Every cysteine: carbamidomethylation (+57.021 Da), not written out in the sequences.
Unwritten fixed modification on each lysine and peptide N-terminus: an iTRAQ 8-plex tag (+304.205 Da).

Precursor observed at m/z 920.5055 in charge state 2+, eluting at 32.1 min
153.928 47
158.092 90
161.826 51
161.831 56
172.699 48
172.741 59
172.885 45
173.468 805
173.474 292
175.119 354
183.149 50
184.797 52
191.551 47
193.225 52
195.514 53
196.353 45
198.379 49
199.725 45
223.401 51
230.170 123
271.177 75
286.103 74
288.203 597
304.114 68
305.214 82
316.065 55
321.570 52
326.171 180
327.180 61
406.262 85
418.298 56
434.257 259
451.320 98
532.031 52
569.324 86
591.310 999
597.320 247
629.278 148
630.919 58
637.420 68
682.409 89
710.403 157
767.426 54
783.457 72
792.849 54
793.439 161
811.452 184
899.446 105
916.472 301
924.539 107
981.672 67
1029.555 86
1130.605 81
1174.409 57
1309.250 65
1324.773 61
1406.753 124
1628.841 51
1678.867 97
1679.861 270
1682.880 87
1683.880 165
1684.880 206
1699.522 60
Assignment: EYITIPLDSSEIR [99%]
PTMs: only the fixed ones
Chemical formula: C75[13C]7H134N19[15N]O27
Matched intensity: 57%
Backbone bonds with an ion: 8 of 12
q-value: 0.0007
Protein: 5'-3' exoribonuclease 1 (XRN1, P22147)
Residues: 709-721
Species: Saccharomyces cerevisiae
Precursor neutral mass: 1838.996 Da
Residues the ladder does not order: P6-D8, S9-E11
Labelled peaks:
mz,ion
591.310,y5
288.203,y2
175.119,y1
916.472,y8
434.257,b1
597.320,b2
811.452,b4
326.171,internal PLD
793.439,b4-H2O
710.403,b3
629.278,internal PLDSSE
1406.753,y12
924.539,b5
899.446,y8-NH3
158.092,y1-NH3
682.409,a3
569.324,a2
1029.555,y9
406.262,a1
305.214,intact tag
1130.605,y10
271.177,y2-NH3
286.103,internal SSE-H2O
783.457,a4
304.114,internal SSE
327.180,internal PLD iso1

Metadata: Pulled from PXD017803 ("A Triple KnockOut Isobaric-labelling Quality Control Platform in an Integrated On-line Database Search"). In terms of species, the sample is from Saccharomyces cerevisiae. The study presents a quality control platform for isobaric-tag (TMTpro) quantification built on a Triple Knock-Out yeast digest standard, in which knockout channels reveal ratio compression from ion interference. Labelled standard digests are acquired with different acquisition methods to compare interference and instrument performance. Digestion protease: trypsin. The data were collected using HCD fragmentation.